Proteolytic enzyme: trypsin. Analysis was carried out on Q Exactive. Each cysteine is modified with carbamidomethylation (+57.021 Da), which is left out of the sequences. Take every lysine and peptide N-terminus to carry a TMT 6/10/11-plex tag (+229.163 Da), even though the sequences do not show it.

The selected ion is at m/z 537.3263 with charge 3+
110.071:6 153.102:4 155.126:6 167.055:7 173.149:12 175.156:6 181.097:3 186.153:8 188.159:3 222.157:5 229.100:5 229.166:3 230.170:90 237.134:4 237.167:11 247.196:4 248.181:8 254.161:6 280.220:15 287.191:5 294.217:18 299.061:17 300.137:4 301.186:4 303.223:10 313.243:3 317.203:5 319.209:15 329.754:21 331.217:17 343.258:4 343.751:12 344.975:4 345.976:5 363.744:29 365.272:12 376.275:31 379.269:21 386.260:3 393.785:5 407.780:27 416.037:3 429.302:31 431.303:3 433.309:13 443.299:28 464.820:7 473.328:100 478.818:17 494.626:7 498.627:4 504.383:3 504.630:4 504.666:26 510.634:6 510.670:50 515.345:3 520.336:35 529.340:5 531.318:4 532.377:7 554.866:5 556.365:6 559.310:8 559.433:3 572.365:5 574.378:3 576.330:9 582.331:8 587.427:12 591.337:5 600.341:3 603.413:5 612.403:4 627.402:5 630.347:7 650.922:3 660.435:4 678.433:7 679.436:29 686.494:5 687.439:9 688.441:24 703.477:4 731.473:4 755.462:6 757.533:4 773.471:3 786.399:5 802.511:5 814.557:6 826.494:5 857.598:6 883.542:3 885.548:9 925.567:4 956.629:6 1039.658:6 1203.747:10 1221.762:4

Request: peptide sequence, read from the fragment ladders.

Precursor neutral mass is 1608.957 Da (m/z 537.3263, charge state 3+).

b series | from N-terminus | start H+ (1.007):
b1 587.427: +586.420 = K(+229.16) with the terminal +229.16
b2 686.494: +99.067 = V
b3 757.533: +71.039 = A
b4 814.557: +57.024 = G
b6 956.629: +142.072 = a gap consistent with A + A
The whole peptide (MH+ - H2O) lies 635.32 above the last b ion, matching residues not identified by this step

That gives KVAG(142.072 Da)(635.32 Da); these steps do not settle the rest.

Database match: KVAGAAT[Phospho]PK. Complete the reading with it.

AA accounts for the 142.072 gap (calc. 142.074).
T[Phospho]PK[TMT6plex] accounts for the 635.32 gap (calc. 635.325).
Total: 1608.957 Da calculated, 1608.957 Da from the precursor.

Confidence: near certain
Annotated peaks: {"whole tag": 230.170, "y(2)++": 237.167, "b(1)++": 294.217, "b(2)++": 343.751, "y(1)": 376.275, "b(3)++": 379.269, "b(4)++": 407.780, "b(5)++": 443.299, "y(2)": 473.328, "b(6)++": 478.818, "precursor-H3PO4+++": 504.666, "b(7)-H3PO4++": 520.336, "precursor-H2O+++": 531.318, "y(3)-H3PO4": 556.365, "a(1)": 559.433, "b(1)": 587.427, "y(4)-H3PO4": 627.402, "b(2)": 686.494, "y(6)-H3PO4": 755.462, "b(3)": 757.533, "b(4)": 814.557, "y(7)-H3PO4": 826.494, "y(8)-H3PO4": 925.567, "b(6)": 956.629, "b(7)-H3PO4": 1039.658}